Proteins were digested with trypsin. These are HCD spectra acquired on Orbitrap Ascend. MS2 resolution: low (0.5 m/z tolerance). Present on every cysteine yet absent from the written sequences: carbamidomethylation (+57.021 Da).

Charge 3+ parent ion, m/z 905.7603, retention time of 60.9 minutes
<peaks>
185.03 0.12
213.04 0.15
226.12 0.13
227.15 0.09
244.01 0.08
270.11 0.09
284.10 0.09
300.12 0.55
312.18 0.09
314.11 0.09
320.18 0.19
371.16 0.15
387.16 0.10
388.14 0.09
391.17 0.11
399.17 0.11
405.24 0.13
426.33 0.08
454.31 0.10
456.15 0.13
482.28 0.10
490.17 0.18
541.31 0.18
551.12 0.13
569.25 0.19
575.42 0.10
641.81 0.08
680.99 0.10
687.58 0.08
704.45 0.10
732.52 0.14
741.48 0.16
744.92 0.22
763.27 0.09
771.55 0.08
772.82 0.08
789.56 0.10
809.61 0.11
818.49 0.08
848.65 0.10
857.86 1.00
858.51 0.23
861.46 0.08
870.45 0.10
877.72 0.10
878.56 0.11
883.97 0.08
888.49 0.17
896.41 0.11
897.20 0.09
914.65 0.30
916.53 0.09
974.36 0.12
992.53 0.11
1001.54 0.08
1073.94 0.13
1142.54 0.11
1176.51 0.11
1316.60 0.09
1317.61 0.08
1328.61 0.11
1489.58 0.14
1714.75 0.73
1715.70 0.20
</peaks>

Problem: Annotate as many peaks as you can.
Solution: y2 at 226.12, y4 at 426.33, y5++ at 270.11, y7 at 741.48, y8 at 878.56, y10 at 1142.54, y12 at 1328.61, y13++ at 744.92, y14++ at 809.61, y15 at 1714.75, y15++ at 857.86, y16++ at 914.65, y18++ at 992.53, y19++ at 1073.94, b2 at 185.03, b3 at 300.12, b4 at 399.17, b5 at 456.15, b6 at 569.25, b9 at 888.49, b10 at 1001.54, y8-NH3 at 861.46, b8-H2O at 771.55, b9-H2O at 870.45, a6 at 541.31, a4 or y7++ at 371.16, y15 isotope at 1715.70

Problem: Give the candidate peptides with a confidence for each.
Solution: SPDVGLYGVIPECGETYHSDLAEAK(+8.01)
Posterior probability: 99%
Other possibilities: none in contention